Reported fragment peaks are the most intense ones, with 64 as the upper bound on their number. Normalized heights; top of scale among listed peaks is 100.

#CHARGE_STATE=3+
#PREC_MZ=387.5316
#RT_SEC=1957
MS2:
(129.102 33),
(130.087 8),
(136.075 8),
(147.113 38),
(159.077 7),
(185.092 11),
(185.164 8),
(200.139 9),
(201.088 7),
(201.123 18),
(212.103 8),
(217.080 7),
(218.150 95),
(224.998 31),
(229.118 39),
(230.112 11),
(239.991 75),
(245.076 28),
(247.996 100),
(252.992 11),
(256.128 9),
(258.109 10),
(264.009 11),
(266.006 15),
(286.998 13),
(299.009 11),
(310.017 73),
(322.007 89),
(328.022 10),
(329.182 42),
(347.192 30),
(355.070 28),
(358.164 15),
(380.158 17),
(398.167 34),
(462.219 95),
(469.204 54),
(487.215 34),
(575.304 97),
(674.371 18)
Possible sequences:
1. TGAEGAVLDEAK [very strong, 99%]
Formula: C48H81N13O20
Matched intensity: 57%
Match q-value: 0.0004
Precursor neutral mass: 1159.573 Da
Order not shown by the fragments: T1-G2, E4-A6
Peak labels: y1-H2O+ 129.102; y1-NH3+ 130.087; y1+ 147.113; b2+ 159.077; y2-H2O+ 200.139; int. AE 201.088; y2-NH3+ 201.123; b3-H2O+ 212.103; int. DE-CO 217.080; y2+ 218.150; int. LD 229.118; b3+ 230.112; int. DE 245.076; int. GAE 258.109; y3-H2O+ 329.182; y3+ 347.192; b5-H2O+ 398.167; y4+ 462.219; b6-H2O+ 469.204; b6+ 487.215; y5+ 575.304; y6+ 674.371

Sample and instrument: Sample from Homo sapiens. Sample conditions: strain: SK-N-AS; material: cell lysate; treatment: anti-V5 immunoprecipitation; time: 24 h after transfection; extract: V5 immunoprecipitate eluate; method: nanoLC C18, positive mode, DDA, Q Exactive. Enzyme used for proteolysis: trypsin.